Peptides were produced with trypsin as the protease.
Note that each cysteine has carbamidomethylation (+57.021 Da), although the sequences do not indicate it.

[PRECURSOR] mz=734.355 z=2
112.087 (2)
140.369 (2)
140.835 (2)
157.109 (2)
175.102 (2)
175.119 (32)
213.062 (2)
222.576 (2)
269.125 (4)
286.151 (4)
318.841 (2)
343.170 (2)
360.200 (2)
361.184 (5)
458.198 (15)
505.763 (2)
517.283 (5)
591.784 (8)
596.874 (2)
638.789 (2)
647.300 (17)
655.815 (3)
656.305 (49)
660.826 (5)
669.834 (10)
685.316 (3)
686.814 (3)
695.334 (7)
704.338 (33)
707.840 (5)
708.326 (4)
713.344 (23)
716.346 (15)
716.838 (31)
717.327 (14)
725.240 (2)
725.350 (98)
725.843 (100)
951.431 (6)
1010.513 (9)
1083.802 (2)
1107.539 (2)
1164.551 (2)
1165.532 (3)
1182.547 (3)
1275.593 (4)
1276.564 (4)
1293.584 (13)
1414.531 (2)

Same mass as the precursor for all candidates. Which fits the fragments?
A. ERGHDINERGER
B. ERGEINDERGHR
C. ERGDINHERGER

Answer: C

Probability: 99%
Annotation: 725.843 precursor-NH3^2 | 725.350 precursor-H2O^2 | 175.119 y1 | 647.300 b11^2 | 458.198 b4 | 1293.584 b11 | 669.834 y11^2 | 1010.513 y8 | 591.784 y10^2 | 951.431 b8 | 660.826 y11-H2O^2 | 361.184 y3 | 517.283 y4 | 1275.593 b11-H2O | 286.151 b2 | 269.125 b2-NH3 | 1276.564 b11-NH3 | 685.316 b6 | 1165.532 y10-NH3 | 1182.547 y10 | 343.170 b3 | 638.789 b11-NH3^2 | 157.109 y1-H2O | 1107.539 b9 | 1164.551 b10 | 505.763 y8^2 | 112.087 imm R-NH3